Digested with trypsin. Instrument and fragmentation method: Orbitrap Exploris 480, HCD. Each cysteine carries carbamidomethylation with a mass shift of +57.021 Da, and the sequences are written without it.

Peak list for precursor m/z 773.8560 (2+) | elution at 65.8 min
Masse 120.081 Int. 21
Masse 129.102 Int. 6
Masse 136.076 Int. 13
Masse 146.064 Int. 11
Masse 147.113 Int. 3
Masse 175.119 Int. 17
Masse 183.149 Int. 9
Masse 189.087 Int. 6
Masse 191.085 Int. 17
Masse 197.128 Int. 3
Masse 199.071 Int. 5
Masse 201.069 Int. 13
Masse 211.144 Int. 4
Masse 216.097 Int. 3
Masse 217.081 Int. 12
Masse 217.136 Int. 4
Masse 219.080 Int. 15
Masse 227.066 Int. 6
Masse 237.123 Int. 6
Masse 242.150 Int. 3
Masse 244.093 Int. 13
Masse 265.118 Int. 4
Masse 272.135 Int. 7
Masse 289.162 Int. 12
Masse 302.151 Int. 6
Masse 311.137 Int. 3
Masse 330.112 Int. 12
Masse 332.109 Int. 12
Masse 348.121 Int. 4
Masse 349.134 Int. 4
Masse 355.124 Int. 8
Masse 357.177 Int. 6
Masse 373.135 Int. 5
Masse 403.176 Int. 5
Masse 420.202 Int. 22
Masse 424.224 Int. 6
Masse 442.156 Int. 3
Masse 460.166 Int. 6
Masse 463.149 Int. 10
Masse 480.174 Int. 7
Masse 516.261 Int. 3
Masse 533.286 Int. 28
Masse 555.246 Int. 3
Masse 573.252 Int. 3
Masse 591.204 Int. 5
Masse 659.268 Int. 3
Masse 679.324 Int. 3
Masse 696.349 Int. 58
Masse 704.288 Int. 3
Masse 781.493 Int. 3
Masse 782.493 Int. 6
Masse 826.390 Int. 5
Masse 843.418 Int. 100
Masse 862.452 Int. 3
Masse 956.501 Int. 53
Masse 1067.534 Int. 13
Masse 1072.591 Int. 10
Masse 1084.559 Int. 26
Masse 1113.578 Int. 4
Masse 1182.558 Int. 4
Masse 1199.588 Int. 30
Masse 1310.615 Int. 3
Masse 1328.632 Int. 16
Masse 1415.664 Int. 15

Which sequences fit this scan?
MSEDQLFYLMNR (prob. 99%)

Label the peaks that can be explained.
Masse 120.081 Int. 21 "imm. F"
Masse 129.102 Int. 6 "n/a"
Masse 136.076 Int. 13 "imm. Y"
Masse 146.064 Int. 11 "n/a"
Masse 147.113 Int. 3 "n/a"
Masse 175.119 Int. 17 "y1"
Masse 183.149 Int. 9 "n/a"
Masse 189.087 Int. 6 "internal SE-CO"
Masse 191.085 Int. 17 "a2"
Masse 197.128 Int. 3 "n/a"
Masse 199.071 Int. 5 "internal SE-H2O"
Masse 201.069 Int. 13 "b2-H2O"
Masse 211.144 Int. 4 "n/a"
Masse 216.097 Int. 3 "internal DQ-CO"
Masse 217.081 Int. 12 "internal SE"
Masse 217.136 Int. 4 "n/a"
Masse 219.080 Int. 15 "b2"
Masse 227.066 Int. 6 "n/a"
Masse 237.123 Int. 6 "n/a"
Masse 242.150 Int. 3 "internal QL"
Masse 244.093 Int. 13 "internal DQ"
Masse 265.118 Int. 4 "n/a"
Masse 272.135 Int. 7 "y2-NH3"
Masse 289.162 Int. 12 "y2"
Masse 302.151 Int. 6 "n/a"
Masse 311.137 Int. 3 "internal FY"
Masse 330.112 Int. 12 "b3-H2O"
Masse 332.109 Int. 12 "internal SED"
Masse 348.121 Int. 4 "b3"
Masse 349.134 Int. 4 "n/a"
Masse 355.124 Int. 8 "internal EDQ-H2O"
Masse 357.177 Int. 6 "internal DQL"
Masse 373.135 Int. 5 "internal EDQ"
Masse 403.176 Int. 5 "y3-NH3"
Masse 420.202 Int. 22 "y3"
Masse 424.224 Int. 6 "internal LFY"
Masse 442.156 Int. 3 "n/a"
Masse 460.166 Int. 6 "internal SEDQ"
Masse 463.149 Int. 10 "b4"
Masse 480.174 Int. 7 "n/a"
Masse 516.261 Int. 3 "y4-NH3"
Masse 533.286 Int. 28 "y4"
Masse 555.246 Int. 3 "n/a"
Masse 573.252 Int. 3 "n/a"
Masse 591.204 Int. 5 "b5"
Masse 659.268 Int. 3 "n/a"
Masse 679.324 Int. 3 "y5-NH3"
Masse 696.349 Int. 58 "y5"
Masse 704.288 Int. 3 "b6"
Masse 781.493 Int. 3 "n/a"
Masse 782.493 Int. 6 "n/a"
Masse 826.390 Int. 5 "y6-NH3"
Masse 843.418 Int. 100 "y6"
Masse 862.452 Int. 3 "n/a"
Masse 956.501 Int. 53 "y7"
Masse 1067.534 Int. 13 "y8-NH3"
Masse 1072.591 Int. 10 "n/a"
Masse 1084.559 Int. 26 "y8"
Masse 1113.578 Int. 4 "n/a"
Masse 1182.558 Int. 4 "y9-NH3"
Masse 1199.588 Int. 30 "y9"
Masse 1310.615 Int. 3 "y10-H2O"
Masse 1328.632 Int. 16 "y10"
Masse 1415.664 Int. 15 "y11"

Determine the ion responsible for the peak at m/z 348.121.
m/z 348.121 is b3: the first 3 residues (MSE), charge 1+.

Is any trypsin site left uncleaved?
It has none.

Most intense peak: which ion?
m/z 843.418 corresponds to y6, i.e. the last 6 residues (FYLMNR), charge 1+.